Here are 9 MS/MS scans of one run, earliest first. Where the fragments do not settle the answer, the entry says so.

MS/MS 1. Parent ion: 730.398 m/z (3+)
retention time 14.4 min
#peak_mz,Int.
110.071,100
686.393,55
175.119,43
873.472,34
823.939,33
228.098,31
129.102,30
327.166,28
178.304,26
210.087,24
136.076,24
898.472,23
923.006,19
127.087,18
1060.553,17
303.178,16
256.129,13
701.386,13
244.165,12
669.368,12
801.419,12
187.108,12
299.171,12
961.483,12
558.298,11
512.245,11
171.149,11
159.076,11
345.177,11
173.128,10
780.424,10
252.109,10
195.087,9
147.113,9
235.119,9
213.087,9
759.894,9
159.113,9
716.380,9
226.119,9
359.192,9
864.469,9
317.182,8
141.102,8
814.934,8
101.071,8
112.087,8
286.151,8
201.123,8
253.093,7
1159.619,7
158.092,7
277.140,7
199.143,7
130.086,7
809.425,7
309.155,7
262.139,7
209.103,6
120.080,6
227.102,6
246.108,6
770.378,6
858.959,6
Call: ASSVVVSGTPIHRPN[Deamidated]GQTRPK (secure)
Assignments: 101.071 is Imm-Q, 110.071 is Imm-H, 112.087 is Imm-R-NH3, 129.102 is y1-H2O+, 130.086 is y1-NH3+, 147.113 is y1+, 159.076 is b2+, 159.113 is int SV-CO, 171.149 is int VV-CO, 187.108 is int SV, 199.143 is int VV, 213.087 is int PN[Deamidated], 228.098 is b3-H2O+, 244.165 is y2+, 246.108 is b3+, 256.129 is int GTP, 317.182 is a4+, 327.166 is b4-H2O+, 345.177 is b4+, 686.393 is y6+, 701.386 is y12++, 716.380 is int PIHRPN[Deamidated], 780.424 is y14++, 801.419 is y7+, 814.934 is y15-H2O++, 823.939 is y15++, 864.469 is y16-H2O++, 873.472 is y16++, 898.472 is y8+, 923.006 is y17++

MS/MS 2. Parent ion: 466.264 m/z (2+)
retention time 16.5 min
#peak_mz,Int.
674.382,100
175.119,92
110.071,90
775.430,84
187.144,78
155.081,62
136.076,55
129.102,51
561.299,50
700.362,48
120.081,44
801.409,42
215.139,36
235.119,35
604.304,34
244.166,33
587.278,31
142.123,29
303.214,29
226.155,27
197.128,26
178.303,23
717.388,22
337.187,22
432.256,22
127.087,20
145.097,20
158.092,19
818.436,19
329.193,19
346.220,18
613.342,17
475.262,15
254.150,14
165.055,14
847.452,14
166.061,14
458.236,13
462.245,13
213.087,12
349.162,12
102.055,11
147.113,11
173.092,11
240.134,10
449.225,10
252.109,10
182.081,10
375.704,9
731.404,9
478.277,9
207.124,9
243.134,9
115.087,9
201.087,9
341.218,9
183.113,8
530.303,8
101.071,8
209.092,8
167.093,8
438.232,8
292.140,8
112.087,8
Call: ITLEEK[Carbamyl]R (probable)
Assignments: 102.055 is Imm-E, 112.087 is Imm-R-NH3, 158.092 is y1-NH3+, 175.119 is y1+, 187.144 is a2+, 197.128 is b2-H2O+, 215.139 is b2+, 329.193 is y2-NH3+, 346.220 is y2+, 458.236 is y3-NH3+, 475.262 is y3+, 587.278 is y4-NH3+, 604.304 is y4+, 700.362 is y5-NH3+, 717.388 is y5+, 801.409 is y6-NH3+, 818.436 is y6+

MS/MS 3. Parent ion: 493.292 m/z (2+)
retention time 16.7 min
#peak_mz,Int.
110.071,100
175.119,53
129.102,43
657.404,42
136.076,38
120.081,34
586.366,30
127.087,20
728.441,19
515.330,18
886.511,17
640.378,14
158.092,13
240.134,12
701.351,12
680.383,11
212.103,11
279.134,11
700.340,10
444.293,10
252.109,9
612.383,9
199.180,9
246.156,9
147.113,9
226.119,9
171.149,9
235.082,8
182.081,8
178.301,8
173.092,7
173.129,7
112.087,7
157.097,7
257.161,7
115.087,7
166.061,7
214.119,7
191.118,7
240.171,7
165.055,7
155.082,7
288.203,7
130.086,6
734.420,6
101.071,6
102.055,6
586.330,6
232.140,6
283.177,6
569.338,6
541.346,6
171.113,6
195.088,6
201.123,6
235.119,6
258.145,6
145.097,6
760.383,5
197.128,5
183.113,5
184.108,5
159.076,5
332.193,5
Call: VGTAAAAAVVR (secure)
Assignments: 112.087 is Imm-R-NH3, 129.102 is a2+, 157.097 is b2+, 158.092 is y1-NH3+, 175.119 is y1+, 214.119 is int AAA, 240.134 is b3-H2O+, 257.161 is y2-NH3+, 258.145 is b3+, 444.293 is y4+, 515.330 is y5+, 569.338 is y6-NH3+, 586.366 is y6+, 640.378 is y7-NH3+, 657.404 is y7+, 728.441 is y8+, 886.511 is y10+

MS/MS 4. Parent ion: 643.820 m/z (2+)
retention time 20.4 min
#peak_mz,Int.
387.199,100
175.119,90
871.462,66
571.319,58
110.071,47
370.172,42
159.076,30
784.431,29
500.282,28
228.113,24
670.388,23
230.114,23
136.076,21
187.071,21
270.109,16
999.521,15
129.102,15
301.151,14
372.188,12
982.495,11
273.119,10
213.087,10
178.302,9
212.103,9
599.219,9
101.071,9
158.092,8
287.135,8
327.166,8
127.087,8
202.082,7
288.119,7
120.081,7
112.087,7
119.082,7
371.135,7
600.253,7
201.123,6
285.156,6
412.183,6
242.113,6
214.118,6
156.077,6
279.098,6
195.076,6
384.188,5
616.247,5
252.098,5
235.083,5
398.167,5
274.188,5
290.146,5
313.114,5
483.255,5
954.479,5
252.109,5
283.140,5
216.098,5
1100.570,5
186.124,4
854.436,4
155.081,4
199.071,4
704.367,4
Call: DATQSNVAIPDR (secure)
Assignments: 101.071 is Imm-Q, 112.087 is Imm-R-NH3, 158.092 is y1-NH3+, 159.076 is a2+, 175.119 is y1+, 186.124 is int NV-CO, 187.071 is b2+, 202.082 is int SN, 212.103 is int TQ-H2O, 213.087 is int PD, 214.118 is int NV, 216.098 is int QS, 230.114 is int TQ, 270.109 is b3-H2O+, 273.119 is y2-NH3+, 283.140 is int ATQ-H2O, 285.156 is int NVA, 288.119 is b3+, 290.146 is y2+, 301.151 is int ATQ, 370.172 is y3-NH3+, 372.188 is int SNVA, 387.199 is y3+, 398.167 is b4-H2O+, 483.255 is y4-NH3+, 500.282 is y4+, 571.319 is y5+, 670.388 is y6+, 784.431 is y7+, 854.436 is y8-NH3+, 871.462 is y8+, 982.495 is y9-NH3+, 999.521 is y9+, 1100.570 is y10+

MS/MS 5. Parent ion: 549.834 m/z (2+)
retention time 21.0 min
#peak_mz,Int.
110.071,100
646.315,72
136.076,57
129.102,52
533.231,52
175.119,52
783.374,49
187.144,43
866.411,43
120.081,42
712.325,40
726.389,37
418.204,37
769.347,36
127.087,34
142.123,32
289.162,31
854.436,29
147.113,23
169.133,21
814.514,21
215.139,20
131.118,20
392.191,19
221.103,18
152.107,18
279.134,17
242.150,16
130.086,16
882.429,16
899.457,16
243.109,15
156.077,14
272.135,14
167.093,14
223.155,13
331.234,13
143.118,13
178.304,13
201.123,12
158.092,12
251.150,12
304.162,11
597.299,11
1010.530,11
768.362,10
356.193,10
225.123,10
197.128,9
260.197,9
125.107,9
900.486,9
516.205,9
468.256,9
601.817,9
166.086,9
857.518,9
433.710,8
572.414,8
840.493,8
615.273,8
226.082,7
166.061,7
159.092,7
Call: LQNQLK[Carbamyl]ALK (uncertain)
Assignments: 129.102 is y1-H2O+, 130.086 is y1-NH3+, 147.113 is y1+, 225.123 is b2-NH3+, 242.150 is b2+, 260.197 is y2+, 331.234 is y3+, 356.193 is b3+, 840.493 is y7-NH3+, 857.518 is y7+

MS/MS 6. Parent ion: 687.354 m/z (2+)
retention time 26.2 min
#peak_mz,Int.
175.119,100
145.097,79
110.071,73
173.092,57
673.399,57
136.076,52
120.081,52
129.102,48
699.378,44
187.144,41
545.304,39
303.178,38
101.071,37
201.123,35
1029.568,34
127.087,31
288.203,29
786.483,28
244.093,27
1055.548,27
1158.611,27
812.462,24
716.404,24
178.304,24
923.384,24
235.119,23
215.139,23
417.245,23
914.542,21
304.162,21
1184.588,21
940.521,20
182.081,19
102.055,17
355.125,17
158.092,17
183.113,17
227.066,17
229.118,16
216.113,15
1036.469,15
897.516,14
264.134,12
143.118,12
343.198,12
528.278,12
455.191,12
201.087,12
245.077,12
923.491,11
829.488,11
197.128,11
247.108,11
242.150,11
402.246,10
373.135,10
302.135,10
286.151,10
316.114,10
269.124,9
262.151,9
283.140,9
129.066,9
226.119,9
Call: TAEDQIK[Carbamyl]QLER (uncertain); alternatively [Carbamyl]-TAEDQIKQLER (outside chance)
Localization is not certain.
Assignments (first sequence): 101.071 is Imm-Q, 102.055 is Imm-E, 145.097 is a2+, 158.092 is y1-NH3+, 173.092 is b2+, 175.119 is y1+, 286.151 is y2-H2O+, 302.135 is b3+, 304.162 is y2+, 316.114 is int AED, 355.125 is int EDQ-H2O, 373.135 is int EDQ, 417.245 is y3+, 528.278 is y4-NH3+, 545.304 is y4+, 699.378 is y5-NH3+, 716.404 is y5+, 812.462 is y6-NH3+, 829.488 is y6+, 940.521 is y7-NH3+, 1055.548 is y8-NH3+, 1184.588 is y9-NH3+

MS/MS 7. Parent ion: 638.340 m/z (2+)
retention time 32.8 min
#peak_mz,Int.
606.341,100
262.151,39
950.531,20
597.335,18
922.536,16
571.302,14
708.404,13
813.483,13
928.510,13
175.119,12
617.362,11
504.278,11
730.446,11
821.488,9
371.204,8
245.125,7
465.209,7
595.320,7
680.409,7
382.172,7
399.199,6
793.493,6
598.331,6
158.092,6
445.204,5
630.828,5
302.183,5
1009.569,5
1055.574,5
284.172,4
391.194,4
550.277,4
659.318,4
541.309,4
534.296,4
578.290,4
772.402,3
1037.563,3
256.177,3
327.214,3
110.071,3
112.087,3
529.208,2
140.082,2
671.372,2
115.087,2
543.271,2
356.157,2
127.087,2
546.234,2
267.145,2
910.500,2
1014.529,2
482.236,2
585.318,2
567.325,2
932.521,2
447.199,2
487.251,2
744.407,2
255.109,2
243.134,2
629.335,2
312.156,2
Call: [Formyl]-VRDM[Oxidation]LILESR (probable)
Assignments: 112.087 is Imm-R-NH3, 158.092 is y1-NH3+, 175.119 is y1+, 245.125 is y2-NH3+, 256.177 is a2+, 262.151 is y2+, 267.145 is b2-NH3+, 284.172 is b2+, 371.204 is a3+, 382.172 is b3-NH3+, 391.194 is y3+, 399.199 is b3+, 482.236 is b4-CH4SO+, 487.251 is y4-NH3+, 504.278 is y4+, 529.208 is b4-NH3+, 546.234 is b4+, 595.320 is b5-CH4SO+, 606.341 is precursor-CH4SO++, 617.362 is y5+, 629.335 is precursor-H2O++, 659.318 is b5+, 708.404 is b6-CH4SO+, 730.446 is y6+, 744.407 is a6+, 772.402 is b6+, 813.483 is y7-CH4SO+, 821.488 is b7-CH4SO+, 928.510 is y8-CH4SO+, 950.531 is b8-CH4SO+, 1014.529 is b8+, 1037.563 is b9-CH4SO+

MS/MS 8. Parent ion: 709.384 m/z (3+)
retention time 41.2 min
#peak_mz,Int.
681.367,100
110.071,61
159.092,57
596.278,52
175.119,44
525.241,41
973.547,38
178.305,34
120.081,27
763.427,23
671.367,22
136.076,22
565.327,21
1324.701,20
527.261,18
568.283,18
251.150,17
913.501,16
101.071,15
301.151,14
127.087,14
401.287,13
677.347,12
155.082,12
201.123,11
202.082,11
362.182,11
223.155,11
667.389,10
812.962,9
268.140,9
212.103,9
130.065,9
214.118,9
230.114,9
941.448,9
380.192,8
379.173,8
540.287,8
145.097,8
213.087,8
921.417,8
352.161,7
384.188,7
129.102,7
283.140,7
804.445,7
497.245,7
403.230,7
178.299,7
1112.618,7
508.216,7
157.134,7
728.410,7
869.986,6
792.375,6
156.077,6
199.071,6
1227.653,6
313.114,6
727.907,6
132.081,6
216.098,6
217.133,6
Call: ATQSNVAIPDRPAFQELIR (secure)
Assignments: 101.071 is Imm-Q, 120.081 is Imm-F, 145.097 is a2+, 155.082 is b2-H2O+, 175.119 is y1+, 283.140 is b3-H2O+, 301.151 is b3+, 401.287 is y3+, 403.230 is y6++, 565.327 is y9++, 671.367 is y11++, 727.907 is y12++, 728.410 is y12++ 13C, 763.427 is y13++, 804.445 is y14-NH3++, 812.962 is y14++, 869.986 is y15++, 913.501 is y16++, 973.547 is y8+, 1112.618 is y9-NH3+, 1227.653 is y10-NH3+, 1324.701 is y11-NH3+

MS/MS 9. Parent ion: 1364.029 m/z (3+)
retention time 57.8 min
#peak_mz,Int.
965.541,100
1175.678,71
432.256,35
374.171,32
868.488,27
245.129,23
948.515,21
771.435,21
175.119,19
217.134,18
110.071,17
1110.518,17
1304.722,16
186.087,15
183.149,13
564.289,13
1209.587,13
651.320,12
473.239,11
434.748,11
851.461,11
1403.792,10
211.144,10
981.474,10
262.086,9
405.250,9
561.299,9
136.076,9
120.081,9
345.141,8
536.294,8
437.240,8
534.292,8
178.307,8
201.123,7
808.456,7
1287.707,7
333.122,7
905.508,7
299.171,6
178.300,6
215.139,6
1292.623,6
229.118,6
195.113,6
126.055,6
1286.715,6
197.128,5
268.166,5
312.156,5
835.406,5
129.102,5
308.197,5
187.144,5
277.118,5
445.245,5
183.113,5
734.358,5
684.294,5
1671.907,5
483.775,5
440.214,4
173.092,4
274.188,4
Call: GQIQHSTTQEVTLTAGDLPFEVANM[Oxidation]VEPLPPPIEGTVR with an M+2 precursor (favoured); alternatively GQIQHSTTQEVTLTAGDLP[Oxidation]FEVANMVEPLPPPIEGTVR with an M+2 precursor (outside chance)
Localization is not certain.
Assignments (first sequence): 110.071 is Imm-H, 120.081 is Imm-F, 173.092 is int TA, 175.119 is y1+, 183.113 is int VT-H2O, 183.149 is int LP-CO, 186.087 is b2+, 187.144 is int TL-CO, 195.113 is int PP, 197.128 is int TL-H2O, 201.123 is int VT, 211.144 is int LP, 215.139 is int TL, 217.134 is int PF-CO, 229.118 is int EV, 245.129 is int PF, 262.086 is int NM[Oxidation], 274.188 is y2+, 277.118 is int FE, 299.171 is b3+, 308.197 is int PLP, 333.122 is int ANM[Oxidation], 345.141 is int TAGD, 374.171 is int PFE, 405.250 is int PLPP, 432.256 is y4+, 434.748 is y8++, 437.240 is int EPLP, 473.239 is int DLPF, 534.292 is int PPPIE, 536.294 is a5+, 561.299 is y5+, 564.289 is b5+, 651.320 is b6+, 734.358 is b7-H2O+, 771.435 is y7+, 835.406 is b8-H2O+, 851.461 is y8-NH3+, 868.488 is y8+, 948.515 is y9-NH3+, 965.541 is y9+, 981.474 is b9+, 1110.518 is b10+, 1175.678 is y11+, 1209.587 is b11+, 1286.715 is y12-H2O+, 1292.623 is b12-H2O+, 1304.722 is y12+, 1403.792 is y13+, 1671.907 is y16-CH4SO+

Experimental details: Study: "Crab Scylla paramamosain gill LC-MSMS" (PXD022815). Sampled organism(s): Scylla paramamosain. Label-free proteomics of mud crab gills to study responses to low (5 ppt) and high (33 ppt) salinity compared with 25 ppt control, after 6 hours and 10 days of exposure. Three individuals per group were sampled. Peptides were generated by digestion with trypsin. Tandem mass spectra were obtained on Orbitrap Fusion Lumos by means of HCD fragmentation.